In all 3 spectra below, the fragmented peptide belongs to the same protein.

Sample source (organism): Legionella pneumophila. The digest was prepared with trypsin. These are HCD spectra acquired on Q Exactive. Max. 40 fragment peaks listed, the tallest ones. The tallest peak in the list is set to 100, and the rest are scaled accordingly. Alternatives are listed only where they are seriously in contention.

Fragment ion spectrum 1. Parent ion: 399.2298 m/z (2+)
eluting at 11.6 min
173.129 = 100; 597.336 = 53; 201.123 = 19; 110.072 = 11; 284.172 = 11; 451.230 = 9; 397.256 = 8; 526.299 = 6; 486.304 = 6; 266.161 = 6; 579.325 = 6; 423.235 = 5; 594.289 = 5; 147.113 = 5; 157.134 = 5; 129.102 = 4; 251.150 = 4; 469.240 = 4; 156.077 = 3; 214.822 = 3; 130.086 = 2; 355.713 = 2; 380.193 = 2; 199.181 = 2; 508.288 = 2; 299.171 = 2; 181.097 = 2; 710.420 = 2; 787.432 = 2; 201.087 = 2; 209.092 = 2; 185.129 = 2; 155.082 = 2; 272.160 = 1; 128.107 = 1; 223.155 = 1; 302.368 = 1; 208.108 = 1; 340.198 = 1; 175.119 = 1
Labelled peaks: 110.07 [immonium H], 129.10 [y1-H2O+], 130.09 [y1-NH3+], 147.11 [y1+], 157.13 [int LA-CO], 173.13 [a2+], 185.13 [int LA], 201.09 [int AE], 201.12 [b2+], 223.16 [int LH-CO], 251.15 [int LH], 266.16 [y2-H2O+], 272.16 [b3+], 284.17 [y2+], 299.17 [y5++], 355.71 [y6++], 380.19 [int ELH], 397.26 [y3+], 451.23 [int AELH], 508.29 [y4-H2O+], 526.30 [y4+], 579.33 [y5-H2O+], 597.34 [y5+], 710.42 [y6+]
Assignment: SLAELHK
How sure: 0.99
Runners-up: none close

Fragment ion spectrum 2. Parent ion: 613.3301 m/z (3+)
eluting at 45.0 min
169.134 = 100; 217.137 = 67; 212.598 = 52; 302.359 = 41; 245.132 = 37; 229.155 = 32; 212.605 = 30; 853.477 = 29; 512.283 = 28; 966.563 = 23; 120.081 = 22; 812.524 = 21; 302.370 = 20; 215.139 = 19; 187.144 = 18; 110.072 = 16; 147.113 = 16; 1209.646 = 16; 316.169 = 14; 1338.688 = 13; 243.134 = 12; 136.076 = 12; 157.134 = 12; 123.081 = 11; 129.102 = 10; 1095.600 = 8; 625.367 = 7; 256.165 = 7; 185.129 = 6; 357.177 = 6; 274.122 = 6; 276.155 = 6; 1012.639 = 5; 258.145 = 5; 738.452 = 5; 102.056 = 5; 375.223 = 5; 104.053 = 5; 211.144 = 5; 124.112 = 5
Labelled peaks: 102.06 [immonium E], 104.05 [immonium M], 110.07 [immonium H], 129.10 [y1-H2O+], 147.11 [y1+], 217.14 [a2+], 245.13 [b2+], 256.17 [int AAI], 258.15 [y2-H2O+], 274.12 [int MAA], 276.16 [y2+], 316.17 [b3+], 357.18 [int IEN], 375.22 [y3+], 512.28 [y4+], 625.37 [y5+], 738.45 [y6+], 853.48 [y7+], 966.56 [y8+], 1095.60 [y9+], 1209.65 [y10+], 1338.69 [y11+]
Assignment: LMAAIENEIDLLHVEK
How sure: 0.99
Runners-up: none close

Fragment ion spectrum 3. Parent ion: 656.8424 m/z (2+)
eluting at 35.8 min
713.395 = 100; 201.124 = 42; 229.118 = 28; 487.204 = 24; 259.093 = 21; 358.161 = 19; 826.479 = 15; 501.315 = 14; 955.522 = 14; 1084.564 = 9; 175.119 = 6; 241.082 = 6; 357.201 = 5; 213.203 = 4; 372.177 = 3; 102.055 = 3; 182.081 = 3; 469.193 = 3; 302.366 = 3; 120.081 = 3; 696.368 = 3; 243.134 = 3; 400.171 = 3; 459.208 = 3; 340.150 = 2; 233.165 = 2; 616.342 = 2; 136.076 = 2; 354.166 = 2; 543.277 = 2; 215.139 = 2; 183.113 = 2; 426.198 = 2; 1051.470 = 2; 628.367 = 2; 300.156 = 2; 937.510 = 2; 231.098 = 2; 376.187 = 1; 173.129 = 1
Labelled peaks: 102.06 [immonium E], 175.12 [y1+], 201.12 [a2+], 215.14 [int LE-CO], 229.12 [b2+], 231.10 [int EE-CO], 241.08 [int EE-H2O], 243.13 [int LE], 259.09 [int EE], 340.15 [b3-H2O+], 354.17 [int LEE-H2O], 357.20 [y6++], 358.16 [b3+], 372.18 [int LEE], 426.20 [int PDNV], 459.21 [a4+], 469.19 [b4-H2O+], 487.20 [b4+], 501.32 [y4+], 616.34 [y5+], 696.37 [y6-NH3+], 713.40 [y6+], 826.48 [y7+], 937.51 [y8-H2O+], 955.52 [y8+], 1084.56 [y9+]
Assignment: DLEEIPDNVLR
How sure: 0.99
Runners-up: none close

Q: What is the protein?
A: Lon protease (lon, A0A128JGR0).

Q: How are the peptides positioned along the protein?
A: LMAAIENEIDLLHVEK (205-220), SLAELHK (280-286), DLEEIPDNVLR (755-765).

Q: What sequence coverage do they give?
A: 34 of its 816 residues (4%).